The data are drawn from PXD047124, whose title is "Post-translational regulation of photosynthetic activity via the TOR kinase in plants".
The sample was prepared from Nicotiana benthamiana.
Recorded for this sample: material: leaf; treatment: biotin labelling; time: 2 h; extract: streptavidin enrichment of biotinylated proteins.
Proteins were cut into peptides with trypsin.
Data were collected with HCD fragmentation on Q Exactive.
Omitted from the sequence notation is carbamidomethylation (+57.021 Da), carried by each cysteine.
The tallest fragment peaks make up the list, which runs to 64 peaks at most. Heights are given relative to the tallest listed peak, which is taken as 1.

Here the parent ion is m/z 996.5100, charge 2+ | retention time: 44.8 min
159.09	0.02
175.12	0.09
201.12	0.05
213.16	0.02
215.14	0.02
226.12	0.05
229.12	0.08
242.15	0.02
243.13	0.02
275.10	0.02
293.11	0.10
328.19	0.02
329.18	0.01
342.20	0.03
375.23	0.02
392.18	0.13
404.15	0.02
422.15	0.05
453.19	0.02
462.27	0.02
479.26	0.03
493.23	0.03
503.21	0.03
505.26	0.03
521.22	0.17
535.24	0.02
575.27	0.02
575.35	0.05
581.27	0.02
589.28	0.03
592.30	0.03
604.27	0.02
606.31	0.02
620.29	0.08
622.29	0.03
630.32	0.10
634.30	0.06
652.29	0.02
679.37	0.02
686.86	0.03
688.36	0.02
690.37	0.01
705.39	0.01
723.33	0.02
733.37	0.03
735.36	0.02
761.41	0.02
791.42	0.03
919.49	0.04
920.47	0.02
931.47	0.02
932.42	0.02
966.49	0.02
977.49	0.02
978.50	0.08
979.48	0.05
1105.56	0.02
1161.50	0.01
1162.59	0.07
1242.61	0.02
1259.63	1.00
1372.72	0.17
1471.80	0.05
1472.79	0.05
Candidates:
1. VEYEVLPGWQTDISSIR	very strong
Elemental formula: C90H138N22O29; Precursor mass error: +2.7 ppm; Cleavages seen: 14 of 16; Stretches of unproven order: V1-E2, S15-I16
Peak identities: 159.09 immonium W | 175.12 y1 | 201.12 a2 | 213.16 internal VL | 229.12 b2 | 275.10 internal EY-18 | 293.11 internal EY | 342.20 internal EVL | 375.23 y3 | 392.18 b3 | 404.15 internal EYE-18 | 422.15 internal EYE | 462.27 y4 | 493.23 a4 | 503.21 b4-18 | 505.26 internal YEVL | 521.22 b4 | 575.35 y5 | 592.30 a5 | 620.29 b5 | 630.32 y11^2 | 686.86 y12^2 | 690.37 y6 | 733.37 b6 | 791.42 y7 | 919.49 y8 | 1105.56 y9 | 1162.59 y10 | 1242.61 y11-17 | 1259.63 y11 | 1372.72 y12 | 1471.80 y13 | 1472.79 y13 isotope